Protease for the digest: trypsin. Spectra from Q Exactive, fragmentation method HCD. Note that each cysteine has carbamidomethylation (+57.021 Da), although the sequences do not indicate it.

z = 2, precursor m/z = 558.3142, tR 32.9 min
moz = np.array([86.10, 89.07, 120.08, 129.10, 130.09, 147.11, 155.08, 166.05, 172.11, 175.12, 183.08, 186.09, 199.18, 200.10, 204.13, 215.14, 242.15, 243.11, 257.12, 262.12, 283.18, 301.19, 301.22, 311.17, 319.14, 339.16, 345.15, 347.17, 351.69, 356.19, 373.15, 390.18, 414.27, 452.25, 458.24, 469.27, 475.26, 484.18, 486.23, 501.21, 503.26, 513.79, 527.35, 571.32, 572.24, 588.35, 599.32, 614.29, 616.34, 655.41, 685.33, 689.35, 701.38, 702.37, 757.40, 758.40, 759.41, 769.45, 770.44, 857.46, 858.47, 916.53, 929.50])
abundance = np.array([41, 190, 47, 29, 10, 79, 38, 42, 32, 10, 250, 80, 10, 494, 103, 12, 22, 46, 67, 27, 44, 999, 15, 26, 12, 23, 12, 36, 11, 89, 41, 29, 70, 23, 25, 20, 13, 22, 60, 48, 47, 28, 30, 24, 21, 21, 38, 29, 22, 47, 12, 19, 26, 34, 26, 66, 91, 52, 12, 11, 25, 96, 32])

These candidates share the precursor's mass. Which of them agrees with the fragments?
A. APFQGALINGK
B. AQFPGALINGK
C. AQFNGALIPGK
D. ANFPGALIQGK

C; AQFNGALIPGK. For the b and y ions, the match counts are 2 for A, 6 for B, 10 for C and 3 for D.

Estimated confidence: confident
Marked peaks: 147.11 -> y1; 204.13 -> y2; 301.19 -> y3; 414.27 -> y4; 527.35 -> y5; 655.41 -> y7; 769.45 -> y8; 916.53 -> y9; 200.10 -> b2; 347.17 -> b3; 129.10 -> y1-H2O; 130.09 -> y1-NH3; 283.18 -> y3-H2O; 183.08 -> b2-NH3; 501.21 -> b5-NH3; 572.24 -> b6-NH3; 685.33 -> b7-NH3; 172.11 -> a2; 155.08 -> internal PG; 242.15 -> internal GAL; 243.11 -> internal NGA; 262.12 -> internal FN; 319.14 -> internal FNG; 356.19 -> internal NGAL; 390.18 -> internal QFN; 86.10 -> imm. L/I; 120.08 -> imm. F